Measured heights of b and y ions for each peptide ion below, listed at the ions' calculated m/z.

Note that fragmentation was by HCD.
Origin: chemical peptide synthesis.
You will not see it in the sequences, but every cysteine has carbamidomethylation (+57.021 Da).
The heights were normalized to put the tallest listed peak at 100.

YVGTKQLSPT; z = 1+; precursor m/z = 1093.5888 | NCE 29
1. 217.118 -> 4.0 = y(2)
2. 263.139 -> 9.0 = b(2)
3. 304.150 -> 2.0 = y(3)
4. 320.160 -> 4.0 = b(3)
5. 421.208 -> 14.0 = b(4)
6. 545.293 -> 3.0 = y(5)
7. 549.303 -> 13.0 = b(5)
8. 673.388 -> 10.0 = y(6)
9. 677.362 -> 47.0 = b(6)
10. 774.436 -> 3.0 = y(7)
11. 790.446 -> 59.0 = b(7)
12. 831.457 -> 14.0 = y(8)
13. 877.478 -> 100.0 = b(8)
14. 974.531 -> 5.0 = b(9)

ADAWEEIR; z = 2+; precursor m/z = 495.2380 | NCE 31
1. 175.119 -> 19.0 = y(1)
2. 187.071 -> 37.0 = b(2)
3. 258.108 -> 6.0 = b(3)
4. 288.203 -> 31.0 = y(2)
5. 366.687 -> 5.0 = y(5)^2+
6. 417.246 -> 23.0 = y(3)
7. 444.188 -> 2.0 = b(4)
8. 546.288 -> 100.0 = y(4)
9. 732.367 -> 66.0 = y(5)
10. 803.405 -> 48.0 = y(6)
11. 918.432 -> 16.0 = y(7)

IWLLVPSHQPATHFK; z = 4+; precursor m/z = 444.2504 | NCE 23
1. 147.113 -> 2.0 = y(1)
2. 294.181 -> 3.0 = y(2)
3. 300.171 -> 32.0 = b(2)
4. 350.692 -> 1.0 = y(6)^2+
5. 383.865 -> 19.0 = y(10)^3+
6. 413.255 -> 23.0 = b(3)
7. 416.888 -> 3.0 = y(11)^3+
8. 483.251 -> 5.0 = y(8)^2+
9. 492.277 -> 5.0 = y(13)^3+
10. 526.339 -> 12.0 = b(4)
11. 526.767 -> 4.0 = y(9)^2+
12. 554.303 -> 3.0 = y(14)^3+
13. 575.294 -> 100.0 = y(10)^2+
14. 624.828 -> 36.0 = y(11)^2+
15. 681.370 -> 16.0 = y(12)^2+
16. 700.378 -> 10.0 = y(6)
17. 737.912 -> 3.0 = y(13)^2+
18. 828.436 -> 3.0 = y(7)
19. 1149.580 -> 1.0 = y(10)

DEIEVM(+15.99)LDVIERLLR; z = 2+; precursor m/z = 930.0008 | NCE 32
1. 175.119 -> 80.0 = y(1)
2. 245.077 -> 46.1 = b(2)
3. 288.203 -> 7.7 = y(2)
4. 358.161 -> 35.4 = b(3)
5. 401.287 -> 12.3 = y(3)
6. 449.795 -> 100.0 = y(7)^2+
7. 487.203 -> 52.3 = b(4)
8. 507.309 -> 7.7 = y(8)^2+
9. 557.388 -> 23.1 = y(4)
10. 563.851 -> 12.3 = y(9)^2+
11. 586.272 -> 20.0 = b(5)
12. 637.368 -> 4.6 = y(10)^2+
13. 686.903 -> 13.8 = y(11)^2+
14. 807.966 -> 12.3 = y(13)^2+
15. 872.487 -> 26.1 = y(14)^2+
16. 1013.610 -> 10.8 = y(8)
17. 1126.694 -> 6.2 = y(9)
18. 1273.730 -> 4.6 = y(10)
19. 1684.883 -> 7.7 = b(14)

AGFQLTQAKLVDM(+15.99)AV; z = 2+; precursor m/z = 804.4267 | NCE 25
1. 118.086 -> 11.0 = y(1)
2. 189.123 -> 15.0 = y(2)
3. 276.134 -> 40.0 = b(3)
4. 336.159 -> 33.0 = y(3)
5. 404.193 -> 58.0 = b(4)
6. 451.186 -> 45.0 = y(4)
7. 517.277 -> 51.0 = b(5)
8. 618.325 -> 34.0 = b(6)
9. 636.851 -> 32.0 = b(12)^2+
10. 710.369 -> 61.0 = b(13)^2+
11. 745.887 -> 45.0 = b(14)^2+
12. 746.383 -> 100.0 = b(7)
13. 791.433 -> 21.0 = y(7)
14. 817.420 -> 24.0 = b(8)
15. 862.470 -> 35.0 = y(8)
16. 990.529 -> 27.0 = y(9)
17. 1091.577 -> 96.0 = y(10)
18. 1157.668 -> 53.0 = b(11)
19. 1204.661 -> 27.0 = y(11)
20. 1272.695 -> 23.0 = b(12)